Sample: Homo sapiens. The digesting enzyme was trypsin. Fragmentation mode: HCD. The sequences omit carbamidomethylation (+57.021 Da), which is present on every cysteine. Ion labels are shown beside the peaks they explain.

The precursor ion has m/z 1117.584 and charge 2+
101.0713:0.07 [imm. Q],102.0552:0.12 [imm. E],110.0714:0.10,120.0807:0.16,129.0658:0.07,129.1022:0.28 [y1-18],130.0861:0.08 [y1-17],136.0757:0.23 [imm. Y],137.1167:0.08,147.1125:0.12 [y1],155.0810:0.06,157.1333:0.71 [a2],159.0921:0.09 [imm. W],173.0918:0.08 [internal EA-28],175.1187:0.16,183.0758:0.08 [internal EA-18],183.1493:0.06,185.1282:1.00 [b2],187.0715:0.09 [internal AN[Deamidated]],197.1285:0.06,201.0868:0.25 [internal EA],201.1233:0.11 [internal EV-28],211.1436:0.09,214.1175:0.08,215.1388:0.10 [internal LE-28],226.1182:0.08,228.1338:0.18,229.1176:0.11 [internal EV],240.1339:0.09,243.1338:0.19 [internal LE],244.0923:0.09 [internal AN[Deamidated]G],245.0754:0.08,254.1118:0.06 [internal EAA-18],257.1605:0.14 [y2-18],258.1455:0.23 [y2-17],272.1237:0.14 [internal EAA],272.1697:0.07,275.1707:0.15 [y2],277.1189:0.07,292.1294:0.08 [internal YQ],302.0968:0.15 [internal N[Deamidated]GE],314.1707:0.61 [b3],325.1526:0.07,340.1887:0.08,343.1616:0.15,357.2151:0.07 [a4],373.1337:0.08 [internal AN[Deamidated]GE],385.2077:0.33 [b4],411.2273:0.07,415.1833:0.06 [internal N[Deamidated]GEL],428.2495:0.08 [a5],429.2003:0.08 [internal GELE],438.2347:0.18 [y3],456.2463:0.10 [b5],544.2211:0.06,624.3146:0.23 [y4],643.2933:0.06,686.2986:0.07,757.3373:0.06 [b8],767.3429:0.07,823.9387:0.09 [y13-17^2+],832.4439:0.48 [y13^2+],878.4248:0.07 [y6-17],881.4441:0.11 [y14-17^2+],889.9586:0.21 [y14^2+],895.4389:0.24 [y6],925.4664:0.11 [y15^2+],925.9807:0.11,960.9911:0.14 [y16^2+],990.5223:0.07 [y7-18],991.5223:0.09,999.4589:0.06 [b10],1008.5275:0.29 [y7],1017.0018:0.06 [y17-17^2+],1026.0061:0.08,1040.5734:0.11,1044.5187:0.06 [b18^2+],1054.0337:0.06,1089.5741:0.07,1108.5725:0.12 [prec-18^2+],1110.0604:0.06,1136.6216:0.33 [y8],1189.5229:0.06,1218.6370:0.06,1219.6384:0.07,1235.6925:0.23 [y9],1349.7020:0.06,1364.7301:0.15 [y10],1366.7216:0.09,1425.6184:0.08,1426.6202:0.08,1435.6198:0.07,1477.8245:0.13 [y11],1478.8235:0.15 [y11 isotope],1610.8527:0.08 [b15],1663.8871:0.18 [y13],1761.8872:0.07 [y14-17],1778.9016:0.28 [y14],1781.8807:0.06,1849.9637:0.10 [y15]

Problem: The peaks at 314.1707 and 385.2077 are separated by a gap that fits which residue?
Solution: Measured gap 71.0370 versus residue mass 71.0371: a match to alanine (A).

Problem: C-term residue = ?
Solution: The residue is lysine (K).

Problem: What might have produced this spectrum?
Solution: ALEAAN[Deamidated]GELEVKIRDWYQK
P(correct): 99%

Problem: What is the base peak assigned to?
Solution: For m/z 185.1282, the assignment is b2: the first 2 residues (AL), charge 1+.